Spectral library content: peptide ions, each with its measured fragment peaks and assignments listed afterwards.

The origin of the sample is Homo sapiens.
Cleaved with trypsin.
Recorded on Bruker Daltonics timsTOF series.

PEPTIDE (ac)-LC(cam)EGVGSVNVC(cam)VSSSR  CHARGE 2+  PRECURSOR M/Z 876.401
244.127 5 internal VGS
288.135 6 a2
298.122 11 b2-H2O
316.129 20 b2
318.125 6
326.170 6
349.180 8 y3
354.162 6
355.017 5
360.131 7
427.165 8 b3-H2O
436.211 41 y4
445.170 35 b3
484.184 11 b4-H2O
502.193 76 b4
504.190 7
508.277 5
535.280 20 y5
539.994 6
559.250 13
564.244 5
565.239 6
573.265 39 a5
583.246 12 b5-H2O
601.260 100 b5
604.788 5
614.256 5
640.276 6 b6-H2O
646.396 6
654.319 13 y13++
654.810 10
658.276 15 b6
695.311 86 y6
697.304 11
702.270 5
718.838 9 y14++
727.304 14 b7-H2O
728.308 15
745.311 9 b7
767.367 5
794.382 12 y7
799.355 5
819.867 5
826.370 22 b8-H2O
837.412 7
844.381 7 b8
845.223 9
858.402 5
859.889 6
867.383 21 p-H2O++
867.893 34 p-NH3++
870.394 7
908.418 47 y8
910.413 5
958.419 9 b9
1007.025 5
1007.485 21 y9
1039.479 7 b10-H2O
1057.497 30 b10
1094.523 26 y10
1151.542 95 y11
1250.612 9 y12
1307.635 25 y13
1436.655 10 y14
Estimated probability: 85%